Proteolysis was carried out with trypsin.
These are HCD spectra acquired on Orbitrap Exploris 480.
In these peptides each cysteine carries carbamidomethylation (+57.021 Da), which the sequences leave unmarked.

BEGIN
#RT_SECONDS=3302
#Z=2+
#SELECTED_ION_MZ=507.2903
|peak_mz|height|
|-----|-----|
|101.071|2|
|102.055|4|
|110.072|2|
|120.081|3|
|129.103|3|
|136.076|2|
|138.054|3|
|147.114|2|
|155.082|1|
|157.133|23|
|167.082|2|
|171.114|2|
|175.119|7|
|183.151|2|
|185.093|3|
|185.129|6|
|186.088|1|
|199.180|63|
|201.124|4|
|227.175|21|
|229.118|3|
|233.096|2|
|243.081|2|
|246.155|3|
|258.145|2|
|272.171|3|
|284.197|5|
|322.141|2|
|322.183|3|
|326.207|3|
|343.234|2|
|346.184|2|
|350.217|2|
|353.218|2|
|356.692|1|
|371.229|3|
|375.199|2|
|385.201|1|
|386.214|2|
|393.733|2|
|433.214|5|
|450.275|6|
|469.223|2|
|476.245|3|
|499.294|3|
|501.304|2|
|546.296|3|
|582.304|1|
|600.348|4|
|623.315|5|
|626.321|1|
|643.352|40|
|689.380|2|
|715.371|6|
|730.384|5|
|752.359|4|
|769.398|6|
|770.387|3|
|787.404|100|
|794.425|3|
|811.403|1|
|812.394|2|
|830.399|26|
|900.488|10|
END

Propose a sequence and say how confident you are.
1. IIGSPISGNR (0.99)

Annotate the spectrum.
- int. SP-H2O, 167.082
- int. IG, 171.114
- y1, 175.119
- int. SP, 185.093
- a2, 199.180
- int. IS, 201.124
- b2, 227.175
- int. IGS, 258.145
- b3, 284.197
- y6++, 322.183
- a4, 343.234
- y3, 346.184
- b4-H2O, 353.218
- y7-H2O++, 356.692
- b4, 371.229
- y8-H2O++, 385.201
- y4, 433.214
- b5-H2O, 450.275
- y5, 546.296
- y6-NH3, 626.321
- y6, 643.352
- y7, 730.384
- y8-H2O, 769.398
- y8-NH3, 770.387
- y8, 787.404
- y9, 900.488
Likely also present: AIDDTLNPR (2+), giving b2 185.129, y2 272.171, y3 386.214, y5 600.348, y6 715.371, y7 830.399